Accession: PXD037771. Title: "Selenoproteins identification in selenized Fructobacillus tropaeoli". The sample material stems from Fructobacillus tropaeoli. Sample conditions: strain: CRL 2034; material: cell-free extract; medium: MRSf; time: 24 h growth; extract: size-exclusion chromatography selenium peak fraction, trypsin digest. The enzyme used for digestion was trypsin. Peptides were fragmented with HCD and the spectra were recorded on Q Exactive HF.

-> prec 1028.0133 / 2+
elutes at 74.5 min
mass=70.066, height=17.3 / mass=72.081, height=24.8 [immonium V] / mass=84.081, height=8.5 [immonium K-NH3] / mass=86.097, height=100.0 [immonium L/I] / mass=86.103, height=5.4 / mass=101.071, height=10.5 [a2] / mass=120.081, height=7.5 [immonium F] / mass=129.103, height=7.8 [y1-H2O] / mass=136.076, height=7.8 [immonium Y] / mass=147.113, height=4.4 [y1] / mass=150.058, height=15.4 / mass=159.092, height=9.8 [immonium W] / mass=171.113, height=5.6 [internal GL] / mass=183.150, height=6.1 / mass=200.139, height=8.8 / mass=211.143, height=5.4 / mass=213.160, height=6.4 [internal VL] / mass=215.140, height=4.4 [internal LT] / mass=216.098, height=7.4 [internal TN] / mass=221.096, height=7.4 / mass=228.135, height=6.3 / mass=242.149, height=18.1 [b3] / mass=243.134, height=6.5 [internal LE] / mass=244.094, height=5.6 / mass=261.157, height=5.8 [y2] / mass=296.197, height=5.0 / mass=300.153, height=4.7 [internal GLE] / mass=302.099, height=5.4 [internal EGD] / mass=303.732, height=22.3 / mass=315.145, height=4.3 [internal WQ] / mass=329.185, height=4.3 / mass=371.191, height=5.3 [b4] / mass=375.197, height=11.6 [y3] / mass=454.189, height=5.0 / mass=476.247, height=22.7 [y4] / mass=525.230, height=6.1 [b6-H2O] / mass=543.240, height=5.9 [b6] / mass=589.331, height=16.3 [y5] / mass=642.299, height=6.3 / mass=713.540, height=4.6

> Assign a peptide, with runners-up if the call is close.
- AGLEGDVWQYFTVLTNNK 99%

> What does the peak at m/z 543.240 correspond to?
m/z 543.240 is identified as b6, representing the first 6 residues (AGLEGD), charge 1+.